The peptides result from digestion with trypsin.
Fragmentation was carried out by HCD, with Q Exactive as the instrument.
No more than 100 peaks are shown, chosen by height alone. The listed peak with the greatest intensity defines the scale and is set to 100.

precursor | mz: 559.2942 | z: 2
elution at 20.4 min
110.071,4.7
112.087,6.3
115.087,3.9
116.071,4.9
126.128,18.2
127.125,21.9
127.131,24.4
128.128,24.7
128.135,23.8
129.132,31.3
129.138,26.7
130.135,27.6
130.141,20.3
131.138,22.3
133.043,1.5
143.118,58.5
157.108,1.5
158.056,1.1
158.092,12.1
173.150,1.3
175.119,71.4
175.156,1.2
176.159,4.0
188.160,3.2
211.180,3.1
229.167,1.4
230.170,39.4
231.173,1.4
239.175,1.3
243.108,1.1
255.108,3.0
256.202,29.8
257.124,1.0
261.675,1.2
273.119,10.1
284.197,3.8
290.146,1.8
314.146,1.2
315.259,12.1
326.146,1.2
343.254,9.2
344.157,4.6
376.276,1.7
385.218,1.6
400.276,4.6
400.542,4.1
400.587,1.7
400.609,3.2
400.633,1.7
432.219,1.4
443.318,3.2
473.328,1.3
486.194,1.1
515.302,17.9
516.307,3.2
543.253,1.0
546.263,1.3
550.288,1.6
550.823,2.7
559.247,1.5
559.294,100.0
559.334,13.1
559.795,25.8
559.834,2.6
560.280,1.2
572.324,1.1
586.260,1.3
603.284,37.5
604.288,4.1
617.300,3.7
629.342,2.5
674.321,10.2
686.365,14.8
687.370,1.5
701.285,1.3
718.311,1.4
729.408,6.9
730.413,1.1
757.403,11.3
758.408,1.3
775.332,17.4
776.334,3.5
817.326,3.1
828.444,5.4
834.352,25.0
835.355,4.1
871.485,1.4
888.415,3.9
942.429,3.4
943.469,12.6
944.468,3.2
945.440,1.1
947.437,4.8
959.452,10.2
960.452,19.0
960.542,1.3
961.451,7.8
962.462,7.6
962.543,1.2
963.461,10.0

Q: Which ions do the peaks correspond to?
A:
y1 175.119
y2 290.146
y4 432.219
y6 546.263
y7 603.284
y8 718.311
y9 775.332
b1 343.254
b2 400.276
b3 515.302
b4 572.324
b5 629.342
b6 686.365
b7 757.403
b8 828.444
b9 943.469
y1-H2O 157.108
y1-NH3 158.092
y2-NH3 273.119
y3-NH3 344.157
y7-NH3 586.260
y8-NH3 701.285
a1 315.259
a7 729.408
parent-H2O++ 550.288
parent++ 559.294
GGGA internal 243.108
GGAA internal 257.124
immonium R-NH3 112.087
cleaved tag 230.170
reporter ion 126.128
reporter ion 127.125
reporter ion 127.131
reporter ion 128.128
reporter ion 128.135
reporter ion 129.132
reporter ion 129.138
reporter ion 130.135
reporter ion 130.141
reporter ion 131.138
cleaved tag isotope 231.173
b3 isotope 516.307
parent++ isotope 559.795
y7 isotope 604.288
b6 isotope 687.370
a7 isotope 730.413
b7 isotope 758.408
y9 isotope 776.334
b9 isotope 944.468

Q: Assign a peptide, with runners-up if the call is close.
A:
* [TMT6plex]-IGDGGGAADR | 0.99